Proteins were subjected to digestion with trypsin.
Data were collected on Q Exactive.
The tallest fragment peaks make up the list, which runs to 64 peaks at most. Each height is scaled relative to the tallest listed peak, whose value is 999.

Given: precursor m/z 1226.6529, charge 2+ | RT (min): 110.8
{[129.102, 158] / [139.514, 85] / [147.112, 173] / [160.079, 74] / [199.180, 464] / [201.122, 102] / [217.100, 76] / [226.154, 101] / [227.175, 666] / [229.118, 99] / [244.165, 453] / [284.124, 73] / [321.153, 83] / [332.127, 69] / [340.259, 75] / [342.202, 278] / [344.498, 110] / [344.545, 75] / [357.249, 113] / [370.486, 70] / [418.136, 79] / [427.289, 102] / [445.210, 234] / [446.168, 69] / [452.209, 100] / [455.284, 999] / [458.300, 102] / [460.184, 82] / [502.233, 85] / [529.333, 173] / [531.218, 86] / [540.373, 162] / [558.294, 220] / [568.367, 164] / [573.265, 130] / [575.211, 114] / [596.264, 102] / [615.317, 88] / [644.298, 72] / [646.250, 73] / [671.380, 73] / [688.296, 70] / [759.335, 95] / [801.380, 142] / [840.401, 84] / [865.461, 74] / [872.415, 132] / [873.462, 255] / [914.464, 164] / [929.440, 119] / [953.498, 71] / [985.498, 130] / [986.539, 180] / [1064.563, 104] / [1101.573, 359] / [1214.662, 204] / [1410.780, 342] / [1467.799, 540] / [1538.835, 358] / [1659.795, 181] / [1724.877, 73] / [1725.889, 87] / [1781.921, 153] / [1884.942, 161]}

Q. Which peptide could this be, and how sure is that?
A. LLIDICGGEAGPVIDITNEATLPK (very strong)

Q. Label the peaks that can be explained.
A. 129.10: y1-H2O; 147.11: y1; 199.18: a2; 201.12: internal ID-CO; 217.10: internal IC; 226.15: y2-H2O; 227.18: b2; 229.12: internal ID; 244.17: y2; 332.13: internal DIC; 340.26: b3; 342.20: internal LID; 357.25: y3; 427.29: a4; 445.21: internal IDIC; 455.28: b4; 458.30: y4; 529.33: y5; 540.37: a5; 568.37: b5; 671.38: b6; 873.46: y8; 914.46: b9; 985.50: b10; 986.54: y9; 1101.57: y10; 1214.66: y11; 1410.78: y13; 1467.80: y14; 1538.84: y15; 1781.92: y18; 1884.94: y19

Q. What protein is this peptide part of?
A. Phenylalanine--tRNA ligase beta subunit (pheT, Q8XE32, Escherichia coli), residues 379 to 402.

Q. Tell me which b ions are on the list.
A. b2, b3, b4, b5, b6, b9 and b10.

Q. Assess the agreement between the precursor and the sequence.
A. m/z calculated: 1226.6538. Resulting error: -0.7 ppm.